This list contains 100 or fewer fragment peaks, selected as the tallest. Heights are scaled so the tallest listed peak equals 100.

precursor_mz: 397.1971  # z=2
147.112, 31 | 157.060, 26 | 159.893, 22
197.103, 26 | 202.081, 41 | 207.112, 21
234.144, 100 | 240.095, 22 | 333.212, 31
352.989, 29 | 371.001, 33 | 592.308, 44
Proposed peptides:
1) SNMQVSK [0.99]
Formula: C31H56N10O12S
Error: -0.4 ppm
Backbone bonds with an ion: 4 of 6
From protein: Serine transporter (VC_1301, Q9KSF5)
Location: 329-335
Stretches of unproven order: S1-N2, M3-Q4
Peak labels:
* 147.112 = y(1)
* 202.081 = b(2)
* 234.144 = y(2)
* 333.212 = y(3)
* 592.308 = y(5)

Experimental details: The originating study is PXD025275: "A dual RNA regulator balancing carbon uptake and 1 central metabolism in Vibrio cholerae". Organism: Vibrio cholerae O1 biovar El Tor str. N16961. Sample details: material: cell lysate immunoprecipitate; genotype: wild type with SPA-tagged vcdP over-expression plasmid; treatment: anti-FLAG pull-down; medium: LB; time: mid-log phase. Digestion protease: trypsin. Acquired on Q Exactive Plus with HCD.